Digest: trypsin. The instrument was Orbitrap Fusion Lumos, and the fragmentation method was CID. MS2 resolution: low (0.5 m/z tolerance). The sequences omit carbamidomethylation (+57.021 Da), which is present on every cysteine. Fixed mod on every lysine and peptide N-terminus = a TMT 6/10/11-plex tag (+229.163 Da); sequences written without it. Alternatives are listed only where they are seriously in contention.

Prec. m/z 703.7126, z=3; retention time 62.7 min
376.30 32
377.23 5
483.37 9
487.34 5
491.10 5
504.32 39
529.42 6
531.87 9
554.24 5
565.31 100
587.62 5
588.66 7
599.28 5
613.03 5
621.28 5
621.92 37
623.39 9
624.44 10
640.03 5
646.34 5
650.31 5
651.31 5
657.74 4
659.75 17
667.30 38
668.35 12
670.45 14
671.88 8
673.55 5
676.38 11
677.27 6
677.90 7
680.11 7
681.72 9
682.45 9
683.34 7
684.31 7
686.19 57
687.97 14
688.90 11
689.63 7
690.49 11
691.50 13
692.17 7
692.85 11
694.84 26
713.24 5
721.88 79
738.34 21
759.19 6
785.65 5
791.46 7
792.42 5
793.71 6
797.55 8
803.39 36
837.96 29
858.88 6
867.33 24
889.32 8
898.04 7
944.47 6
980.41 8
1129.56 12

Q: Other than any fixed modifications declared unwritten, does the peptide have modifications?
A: Yes, this peptide has oxidation on M7.

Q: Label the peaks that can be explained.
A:
m/z 376.30: y1
m/z 504.32: y2
m/z 667.30: y3
m/z 738.34: y4
m/z 483.37: b3
m/z 554.24: b4
m/z 797.55: b6
m/z 944.47: b7
m/z 1129.56: b9
m/z 565.31: b9 2+
m/z 621.92: b10 2+
m/z 686.19: b11 2+
m/z 721.88: b12 2+
m/z 803.39: b13 2+
m/z 650.31: y3-NH3
m/z 867.33: y5 or b14 2+
m/z 377.23: y1 iso1
m/z 668.35: y3 iso1

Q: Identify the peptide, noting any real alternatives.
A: {"GPVAGWM(ox)NALEAYQK": 0.99}

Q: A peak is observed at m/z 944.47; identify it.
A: m/z 944.47 is b7: the first 7 residues (GPVAGWM), charge 1+.

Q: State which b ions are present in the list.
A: b3, b4, b6, b7, b9, b10, b11, b12 and b13.